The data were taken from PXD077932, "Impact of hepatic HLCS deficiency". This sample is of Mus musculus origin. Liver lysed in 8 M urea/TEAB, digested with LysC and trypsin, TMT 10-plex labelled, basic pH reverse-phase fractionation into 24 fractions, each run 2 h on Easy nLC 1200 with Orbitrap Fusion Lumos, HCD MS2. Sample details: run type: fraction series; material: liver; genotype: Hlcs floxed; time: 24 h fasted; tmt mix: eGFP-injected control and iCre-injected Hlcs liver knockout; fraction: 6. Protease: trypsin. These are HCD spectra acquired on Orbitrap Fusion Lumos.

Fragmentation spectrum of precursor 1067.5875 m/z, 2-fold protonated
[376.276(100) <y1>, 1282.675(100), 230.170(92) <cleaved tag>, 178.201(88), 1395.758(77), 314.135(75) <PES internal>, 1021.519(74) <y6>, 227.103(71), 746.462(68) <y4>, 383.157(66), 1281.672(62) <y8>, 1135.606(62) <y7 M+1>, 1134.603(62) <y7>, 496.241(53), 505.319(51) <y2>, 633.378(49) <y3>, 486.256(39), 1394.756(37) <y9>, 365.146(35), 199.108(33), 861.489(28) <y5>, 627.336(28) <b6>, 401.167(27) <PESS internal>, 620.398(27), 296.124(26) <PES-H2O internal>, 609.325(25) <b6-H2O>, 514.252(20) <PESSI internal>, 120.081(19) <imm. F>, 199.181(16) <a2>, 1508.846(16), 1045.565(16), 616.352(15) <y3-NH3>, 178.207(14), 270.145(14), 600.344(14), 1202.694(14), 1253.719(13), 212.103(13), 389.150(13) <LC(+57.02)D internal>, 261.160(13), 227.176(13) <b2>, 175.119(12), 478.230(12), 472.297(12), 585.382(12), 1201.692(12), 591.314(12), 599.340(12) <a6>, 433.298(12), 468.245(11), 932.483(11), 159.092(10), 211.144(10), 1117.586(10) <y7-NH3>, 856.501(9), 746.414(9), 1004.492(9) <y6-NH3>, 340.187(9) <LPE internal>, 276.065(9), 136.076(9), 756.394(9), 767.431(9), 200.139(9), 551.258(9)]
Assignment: ILPESSILFLC(+57.02)DLQEK(+229.16) 99%
Elemental formula: C94[13C]4H161N20[15N]O29S; Calculated mass: 2133.1594 Da; Share of listed intensity explained: 52%; Backbone bonds with an ion: 11 of 15; Protein: Isochorismatase domain-containing protein 2A (Isoc2a, P85094); Location: 11-26; Organism: Mus musculus; Precursor neutral mass: 2133.160 Da; Stretches of unproven order: P3-S6